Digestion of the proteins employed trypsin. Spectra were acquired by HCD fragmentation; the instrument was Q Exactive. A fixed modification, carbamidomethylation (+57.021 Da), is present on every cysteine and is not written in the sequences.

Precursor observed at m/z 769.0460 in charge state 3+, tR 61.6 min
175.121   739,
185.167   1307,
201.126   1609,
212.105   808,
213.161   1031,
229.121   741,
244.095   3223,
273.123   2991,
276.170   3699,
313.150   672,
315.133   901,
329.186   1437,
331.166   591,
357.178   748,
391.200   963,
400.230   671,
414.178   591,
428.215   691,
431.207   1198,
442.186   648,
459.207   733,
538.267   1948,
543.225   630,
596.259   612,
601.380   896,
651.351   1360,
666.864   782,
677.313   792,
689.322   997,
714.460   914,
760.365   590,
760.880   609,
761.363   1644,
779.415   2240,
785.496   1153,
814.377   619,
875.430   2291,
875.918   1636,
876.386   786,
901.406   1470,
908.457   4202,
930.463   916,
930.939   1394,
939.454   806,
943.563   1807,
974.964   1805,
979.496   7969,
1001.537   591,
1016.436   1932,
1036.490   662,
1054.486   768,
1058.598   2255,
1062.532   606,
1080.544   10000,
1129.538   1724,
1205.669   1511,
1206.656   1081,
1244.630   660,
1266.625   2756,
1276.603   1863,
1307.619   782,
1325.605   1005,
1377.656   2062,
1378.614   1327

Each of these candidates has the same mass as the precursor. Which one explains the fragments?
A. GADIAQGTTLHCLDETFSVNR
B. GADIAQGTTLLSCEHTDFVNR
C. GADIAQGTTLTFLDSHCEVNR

C
Matched b and y ions stand at 9 for A, 8 for B and 12 for C.

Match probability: 0.99
Fragment annotation: 175.121 y1, 244.095 b3, 329.186 a4, 357.178 b4, 428.215 b5, 538.267 b6-H2O, 677.313 y5, 689.322 y11²⁺, 814.377 y6, 875.430 y15²⁺, 901.406 y7, 930.463 y16-H2O²⁺, 930.939 y16-NH3²⁺, 939.454 y16²⁺, 974.964 y17²⁺, 1016.436 y8, 1129.538 y9, 1276.603 y10, 1377.656 y11